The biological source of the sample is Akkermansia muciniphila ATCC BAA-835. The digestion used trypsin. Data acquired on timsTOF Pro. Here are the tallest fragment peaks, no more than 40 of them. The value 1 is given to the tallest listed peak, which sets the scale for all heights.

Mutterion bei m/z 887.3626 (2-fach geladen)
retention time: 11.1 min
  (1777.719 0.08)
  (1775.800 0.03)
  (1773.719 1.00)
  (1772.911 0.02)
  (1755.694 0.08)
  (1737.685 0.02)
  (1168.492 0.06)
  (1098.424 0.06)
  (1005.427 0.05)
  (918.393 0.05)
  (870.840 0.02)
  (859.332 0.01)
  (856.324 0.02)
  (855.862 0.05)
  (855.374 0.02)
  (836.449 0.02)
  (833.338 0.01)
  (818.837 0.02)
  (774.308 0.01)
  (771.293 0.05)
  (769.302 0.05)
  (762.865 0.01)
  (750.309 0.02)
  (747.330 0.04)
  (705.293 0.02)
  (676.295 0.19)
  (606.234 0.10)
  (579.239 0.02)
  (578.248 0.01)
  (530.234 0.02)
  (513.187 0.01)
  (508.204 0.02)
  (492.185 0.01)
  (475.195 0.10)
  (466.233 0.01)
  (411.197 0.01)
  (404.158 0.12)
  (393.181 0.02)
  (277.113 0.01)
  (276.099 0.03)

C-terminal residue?
Lysine (K).

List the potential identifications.
1) M(ox)QQAMYSGNAPADMDK (confidence 99%)

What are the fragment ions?
276.099 → b(2)
393.181 → y(3)
404.158 → b(3)
411.197 → b(4)-CH4SO
475.195 → b(4)
508.204 → y(4)
579.239 → y(5)
606.234 → b(5)
676.295 → y(6)
705.293 → b(6)-CH4SO
747.330 → y(7)
769.302 → b(6)
856.324 → b(7)
918.393 → y(9)
1005.427 → y(10)
1098.424 → b(10)
1168.492 → y(11)
1773.719 → prec

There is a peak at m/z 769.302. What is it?
The ion observed at m/z 769.302 is b(6). It represents the first 6 residues (MQQAMY), charge 1+.

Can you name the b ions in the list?
b2, b3, b4, b5, b6, b7 and b10.